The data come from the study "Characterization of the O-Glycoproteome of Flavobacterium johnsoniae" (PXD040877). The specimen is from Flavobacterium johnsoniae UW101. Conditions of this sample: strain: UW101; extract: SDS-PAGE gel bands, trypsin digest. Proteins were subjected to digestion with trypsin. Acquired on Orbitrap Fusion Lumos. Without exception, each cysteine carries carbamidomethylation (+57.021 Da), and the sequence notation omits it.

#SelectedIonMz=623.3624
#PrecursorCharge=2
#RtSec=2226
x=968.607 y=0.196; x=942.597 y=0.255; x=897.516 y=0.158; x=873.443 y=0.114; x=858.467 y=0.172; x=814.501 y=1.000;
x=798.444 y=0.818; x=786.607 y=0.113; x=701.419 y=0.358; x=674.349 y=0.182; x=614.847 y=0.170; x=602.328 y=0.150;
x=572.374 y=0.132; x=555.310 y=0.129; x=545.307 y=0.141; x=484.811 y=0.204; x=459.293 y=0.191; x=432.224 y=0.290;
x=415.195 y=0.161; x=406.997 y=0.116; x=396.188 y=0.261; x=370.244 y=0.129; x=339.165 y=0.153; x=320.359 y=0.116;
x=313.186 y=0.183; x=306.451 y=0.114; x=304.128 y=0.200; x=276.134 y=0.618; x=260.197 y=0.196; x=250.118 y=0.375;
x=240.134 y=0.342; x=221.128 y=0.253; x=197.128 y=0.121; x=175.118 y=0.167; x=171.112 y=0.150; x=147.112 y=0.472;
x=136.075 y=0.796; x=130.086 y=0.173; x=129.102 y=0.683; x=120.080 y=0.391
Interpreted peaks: 147.112 [y1 +K], 260.197 [y2 +I], 459.293 [y4 +AQ], 572.374 [y5 +I], 701.419 [y6 +E], 814.501 [y7 +I], 942.597 [y8 +K], 304.128 [b2 +(+26)-NY], 432.224 [b3 +K], 545.307 [b4 +I], 674.349 [b5 +E], 858.467 [b7 +IA], 129.102 [y1-H2O], 130.086 [y1-NH3], 370.244 [y3-H2O], 415.195 [b3-NH3], 276.134 [a2], 614.847 [precursor-NH3^2], 313.186 [int IAQ], 136.075 [Y immonium]
Peptide: (+26)-NYKIEIAQIK
Confidence: strong
PTMs: an acetaldehyde adduct on the N-terminus
Theoretical neutral mass: 1244.7129 Da
Intensity explained: 59%
Neutral mass: 1244.710 Da
Residues whose order the peaks leave open: N1-Y2